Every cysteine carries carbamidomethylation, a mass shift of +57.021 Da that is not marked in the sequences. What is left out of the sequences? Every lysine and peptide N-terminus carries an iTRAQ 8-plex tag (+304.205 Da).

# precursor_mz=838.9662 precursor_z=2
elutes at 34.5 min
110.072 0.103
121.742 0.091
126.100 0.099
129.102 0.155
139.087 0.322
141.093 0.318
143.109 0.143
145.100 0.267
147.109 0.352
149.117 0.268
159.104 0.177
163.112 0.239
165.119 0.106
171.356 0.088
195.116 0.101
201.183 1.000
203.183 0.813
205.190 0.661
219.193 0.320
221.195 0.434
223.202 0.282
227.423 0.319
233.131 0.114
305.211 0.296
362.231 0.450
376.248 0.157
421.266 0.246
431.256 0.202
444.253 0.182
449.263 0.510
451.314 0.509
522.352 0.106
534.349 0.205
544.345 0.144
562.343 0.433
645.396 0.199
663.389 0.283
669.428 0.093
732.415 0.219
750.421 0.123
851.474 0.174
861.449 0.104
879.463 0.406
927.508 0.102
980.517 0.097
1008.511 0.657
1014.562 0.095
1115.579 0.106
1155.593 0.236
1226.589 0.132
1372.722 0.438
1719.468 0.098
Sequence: GSLTSEEFAK
Conf.: 0.99
Mods: only the fixed ones
Formula: C60[13C]14H121N17[15N]2O24
Theoretical neutral mass: 1675.9242 Da
Share of listed intensity explained: 42%
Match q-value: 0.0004
Source protein: Vacuolar protein-sorting-associated protein 36 (VPS36, A0A452DUX5)
Protein's organism: Capra hircus
Stretches of unproven order: none
Peak identities: {"b7": 1008.511, "b2": 449.263, "y1": 451.314, "b1": 362.231, "b3": 562.343, "b6": 879.463, "whole tag": 305.211, "b4": 663.389, "a2": 421.266, "b8": 1155.593, "b5-H2O": 732.415, "a3": 534.349, "b2-H2O": 431.256, "a6": 851.474, "b3-H2O": 544.345, "b9": 1226.589, "b5": 750.421, "y7": 1115.579, "y2": 522.352, "b6-H2O": 861.449, "y5": 927.508, "a7": 980.517, "y3": 669.428}

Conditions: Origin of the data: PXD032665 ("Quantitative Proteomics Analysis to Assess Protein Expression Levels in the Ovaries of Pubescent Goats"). Species of origin: Capra hircus. Recorded for this sample: strain: Anhui white goat; material: ovary; itraq mix: prepubertal and pubertal ovaries. Digestion protease: trypsin. Acquired on Q Exactive HF.